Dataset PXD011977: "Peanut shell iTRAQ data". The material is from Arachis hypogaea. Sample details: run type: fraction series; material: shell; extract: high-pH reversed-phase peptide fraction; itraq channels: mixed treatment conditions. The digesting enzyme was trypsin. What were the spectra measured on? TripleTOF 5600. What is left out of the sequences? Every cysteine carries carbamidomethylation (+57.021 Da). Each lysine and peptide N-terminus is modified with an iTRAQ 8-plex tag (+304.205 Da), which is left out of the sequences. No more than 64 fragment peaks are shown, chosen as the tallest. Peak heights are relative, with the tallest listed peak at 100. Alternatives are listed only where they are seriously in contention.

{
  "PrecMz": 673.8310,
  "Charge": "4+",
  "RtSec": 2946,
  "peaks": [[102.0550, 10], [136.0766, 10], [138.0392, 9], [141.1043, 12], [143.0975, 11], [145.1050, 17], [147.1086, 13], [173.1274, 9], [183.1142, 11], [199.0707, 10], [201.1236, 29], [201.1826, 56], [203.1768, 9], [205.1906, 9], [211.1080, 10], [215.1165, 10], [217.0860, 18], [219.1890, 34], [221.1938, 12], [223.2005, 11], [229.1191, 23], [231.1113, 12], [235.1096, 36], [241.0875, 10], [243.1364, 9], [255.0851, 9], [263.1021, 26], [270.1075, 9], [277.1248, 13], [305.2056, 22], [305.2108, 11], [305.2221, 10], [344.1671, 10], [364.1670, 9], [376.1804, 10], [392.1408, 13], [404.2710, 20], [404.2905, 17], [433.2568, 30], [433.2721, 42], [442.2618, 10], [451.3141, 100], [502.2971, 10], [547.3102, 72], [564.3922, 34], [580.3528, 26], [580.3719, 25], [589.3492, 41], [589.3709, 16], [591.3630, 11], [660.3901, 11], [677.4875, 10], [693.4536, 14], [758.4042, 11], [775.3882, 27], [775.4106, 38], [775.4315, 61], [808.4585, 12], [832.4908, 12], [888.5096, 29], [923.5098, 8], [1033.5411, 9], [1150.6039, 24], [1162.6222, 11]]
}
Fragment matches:
  451.3141 y1 +K
  580.3528 y2 +E
  693.4536 y3 +L
  808.4585 y4 +D
  433.2721 b1 +Q
  547.3102 b2 +N
  660.3901 b3 +I
  775.4315 b4 +D
  888.5096 b5 +I
  1150.6039 b7 +FD
  758.4042 b4-17
  376.1804 int(DIF)
  392.1408 int(DFE)
  102.0550 immonium E
  305.2108 whole tag
Plausible peptides: {"QNIDIFDFELSEEDLEK": "99%"}
PTMs: only the fixed ones
Molecular formula: C106[13C]14H186N26[15N]2O41
Error: -29.4 ppm
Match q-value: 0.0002
Measured neutral mass: 2691.295 Da